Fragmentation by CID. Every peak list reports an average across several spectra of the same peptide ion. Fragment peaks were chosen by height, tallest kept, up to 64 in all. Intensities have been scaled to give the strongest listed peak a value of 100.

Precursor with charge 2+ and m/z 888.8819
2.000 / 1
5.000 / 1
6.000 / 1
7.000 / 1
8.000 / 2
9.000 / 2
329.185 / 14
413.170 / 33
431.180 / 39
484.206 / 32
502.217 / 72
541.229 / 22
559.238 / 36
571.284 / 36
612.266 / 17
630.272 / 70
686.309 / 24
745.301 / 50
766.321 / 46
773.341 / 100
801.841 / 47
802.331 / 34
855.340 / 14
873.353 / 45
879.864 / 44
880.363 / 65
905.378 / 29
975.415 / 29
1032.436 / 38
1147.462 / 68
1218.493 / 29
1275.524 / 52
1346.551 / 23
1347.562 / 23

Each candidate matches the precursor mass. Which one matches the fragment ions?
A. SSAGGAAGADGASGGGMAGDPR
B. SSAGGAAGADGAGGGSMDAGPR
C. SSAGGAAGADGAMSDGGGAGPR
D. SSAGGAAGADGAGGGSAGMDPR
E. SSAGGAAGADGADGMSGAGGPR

C
b and y ions with a match: 15 for A, 16 for B, 19 for C, 15 for D and 16 for E.

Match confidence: 0.99
Ions assigned: y3 329.19; b6-H2O 413.17; b6 431.18; b7-H2O 484.21; b7 502.22; b8-H2O 541.23; b8 559.24; y7 571.28; b9-H2O 612.27; b9 630.27; y8 686.31; b10 745.30; y19++ 766.32; y9 773.34; y20++ 801.84; b11 802.33; b12-H2O 855.34; b12 873.35; p-H2O++ 879.86; p-NH3++ 880.36; y11 975.42; y12 1032.44; y13 1147.46; y14 1218.49; y15 1275.52; y16 1346.55; y16 13C 1347.56